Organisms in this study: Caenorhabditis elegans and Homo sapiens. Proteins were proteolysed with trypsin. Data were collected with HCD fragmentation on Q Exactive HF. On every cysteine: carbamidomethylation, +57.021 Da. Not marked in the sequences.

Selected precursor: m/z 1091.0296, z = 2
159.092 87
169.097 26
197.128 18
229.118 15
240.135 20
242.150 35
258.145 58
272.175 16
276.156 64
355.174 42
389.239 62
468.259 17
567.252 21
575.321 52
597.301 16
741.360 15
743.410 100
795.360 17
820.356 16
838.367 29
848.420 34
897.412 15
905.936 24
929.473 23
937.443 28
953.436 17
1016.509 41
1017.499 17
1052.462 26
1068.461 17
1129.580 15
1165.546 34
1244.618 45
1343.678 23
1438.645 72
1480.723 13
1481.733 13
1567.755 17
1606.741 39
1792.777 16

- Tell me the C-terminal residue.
  That is lysine (K).

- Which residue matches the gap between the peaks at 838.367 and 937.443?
  It works out to 99.076, which fits valine (V) (residue mass 99.068).

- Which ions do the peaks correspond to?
  159.092  imm. W
169.097  int. PA
229.118  int. VE
242.150  b3
258.145  y2-H2O
276.156  y2
355.174  int. PAW
389.239  y3
468.259  int. PAWI
575.321  y4
597.301  int. PAWIE
743.410  y6
795.360  b17-NH3^2
820.356  b9-H2O
838.367  b9
848.420  y16^2
897.412  y17-NH3^2
905.936  y17^2
929.473  y8
937.443  b10
1016.509  y9
1052.462  b11
1129.580  y10
1165.546  b12
1244.618  y11
1343.678  y12
1438.645  b15
1480.723  y13
1481.733  y13+i
1567.755  y14
1606.741  b17

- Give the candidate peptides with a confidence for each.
  AAVEN[+0.9840]GASHVDISGEPAWIEK
Certainty: 0.98

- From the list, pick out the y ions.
  y2, y3, y4, y6, y8, y9, y10, y11, y12, y13, y14, y16 and y17.

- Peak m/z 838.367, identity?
  m/z 838.367 corresponds to b9, i.e. the first 9 residues (AAVENGASH), charge 1+.

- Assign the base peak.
  It is y6 at m/z 743.410: the last 6 residues (PAWIEK), charge 1+.